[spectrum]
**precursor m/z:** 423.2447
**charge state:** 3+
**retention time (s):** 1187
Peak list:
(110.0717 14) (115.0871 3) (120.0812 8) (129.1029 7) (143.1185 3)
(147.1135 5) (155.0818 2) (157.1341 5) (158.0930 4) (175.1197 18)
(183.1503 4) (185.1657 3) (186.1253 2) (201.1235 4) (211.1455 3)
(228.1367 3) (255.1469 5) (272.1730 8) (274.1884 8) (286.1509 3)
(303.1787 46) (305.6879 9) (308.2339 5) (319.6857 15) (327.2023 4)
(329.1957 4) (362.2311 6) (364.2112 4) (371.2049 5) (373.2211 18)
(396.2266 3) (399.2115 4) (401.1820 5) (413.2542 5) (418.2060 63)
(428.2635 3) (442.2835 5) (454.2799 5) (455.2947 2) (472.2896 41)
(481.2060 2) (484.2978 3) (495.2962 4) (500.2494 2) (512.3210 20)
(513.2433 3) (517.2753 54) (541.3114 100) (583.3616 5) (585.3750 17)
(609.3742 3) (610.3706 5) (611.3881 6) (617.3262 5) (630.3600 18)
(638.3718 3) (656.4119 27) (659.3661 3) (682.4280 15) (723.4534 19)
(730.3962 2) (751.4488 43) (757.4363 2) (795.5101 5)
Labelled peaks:
155.0818: int. GP
158.0930: y1-NH3+
175.1197: y1+
183.1503: int. PL-CO
211.1455: int. PL
286.1509: y3-NH3+
303.1787: y3+
319.6857: b6++
364.2112: y7++
371.2049: b3+
401.1820: y4-NH3+
418.2060: y4+
500.2494: y5-NH3+
517.2753: y5+
541.3114: b5+
630.3600: y6+
723.4534: a7+
751.4488: b7+
Top candidate: VRDLGPLVDGAR 0.99
Modified residues: none
Error: +6.2 ppm
Share of listed intensity explained: 56%
Cleavages seen: 7 of 11
Species: Nitratidesulfovibrio vulgaris
Likely also present: GKVQVVAIVTPR, 3+, precursor 422.94. Ions: b2+ 186.1253, y2+ 272.1730, y3+ 373.2211, b4+ 413.2542, y4+ 472.2896, b5+ 512.3210, y5+ 585.3750, b6+ 611.3881, y6+ 656.4119, b7+ 682.4280, b8+ 795.5101

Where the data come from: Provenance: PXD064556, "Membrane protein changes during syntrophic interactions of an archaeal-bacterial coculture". Organisms in this study: Nitratidesulfovibrio vulgaris str. Hildenborough and Methanococcus maripaludis S2. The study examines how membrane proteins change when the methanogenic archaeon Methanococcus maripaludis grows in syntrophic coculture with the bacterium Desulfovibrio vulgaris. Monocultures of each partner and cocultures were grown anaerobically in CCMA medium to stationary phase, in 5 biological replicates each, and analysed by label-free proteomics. The sample: material: whole cells; medium: CCMA medium, anaerobic, 37 °C; time: stationary phase. The protease here was trypsin. Peptides were fragmented with HCD and the spectra were recorded on Orbitrap Exploris 480.